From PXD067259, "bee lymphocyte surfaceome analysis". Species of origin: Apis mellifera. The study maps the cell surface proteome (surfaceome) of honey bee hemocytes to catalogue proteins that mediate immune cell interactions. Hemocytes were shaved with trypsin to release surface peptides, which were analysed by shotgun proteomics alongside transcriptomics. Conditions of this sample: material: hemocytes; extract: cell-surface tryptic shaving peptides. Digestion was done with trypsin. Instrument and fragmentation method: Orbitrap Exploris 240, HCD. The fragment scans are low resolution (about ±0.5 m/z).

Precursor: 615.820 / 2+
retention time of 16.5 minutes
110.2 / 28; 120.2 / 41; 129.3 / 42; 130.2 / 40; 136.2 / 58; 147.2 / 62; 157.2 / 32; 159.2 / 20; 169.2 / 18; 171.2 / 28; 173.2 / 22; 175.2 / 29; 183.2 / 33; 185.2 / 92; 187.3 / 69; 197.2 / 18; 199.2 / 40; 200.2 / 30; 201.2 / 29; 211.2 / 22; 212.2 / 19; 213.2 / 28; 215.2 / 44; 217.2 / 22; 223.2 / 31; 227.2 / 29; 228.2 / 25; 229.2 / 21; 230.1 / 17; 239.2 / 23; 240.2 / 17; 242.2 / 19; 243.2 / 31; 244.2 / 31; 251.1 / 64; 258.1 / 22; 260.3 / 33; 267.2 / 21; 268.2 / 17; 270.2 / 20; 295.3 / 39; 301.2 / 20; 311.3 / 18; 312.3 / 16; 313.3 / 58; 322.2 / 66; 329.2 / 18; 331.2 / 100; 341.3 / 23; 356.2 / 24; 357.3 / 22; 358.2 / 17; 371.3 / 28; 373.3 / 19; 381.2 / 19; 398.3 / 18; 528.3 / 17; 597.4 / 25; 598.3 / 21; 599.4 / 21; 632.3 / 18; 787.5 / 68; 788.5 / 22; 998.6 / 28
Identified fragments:
- y1+ +K, 147.2
- y2+ +I, 260.3
- y7+, 787.5
- b2+ +ES, 217.2
- b3+ +N, 331.2
- y1-H2O+, 129.3
- y2-H2O+, 242.2
- y3-H2O+, 371.3
- y5-H2O+, 599.4
- b2-H2O+, 199.2
- b3-H2O+, 313.3
- b6-NH3+, 597.4
- y7+ isotope, 788.5
Assignment: ESNIGLNNEIK (confidence 99%)
Calculated monoisotopic mass: 1229.6252 Da; Matched intensity: 27%; Bond coverage: 5 of 10; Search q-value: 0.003; Protein: Golgin subfamily A member 4 (LOC725689, A0A7M7GU73); Position in protein: 1381-1391; Species: Apis mellifera; Neutral mass: 1229.625 Da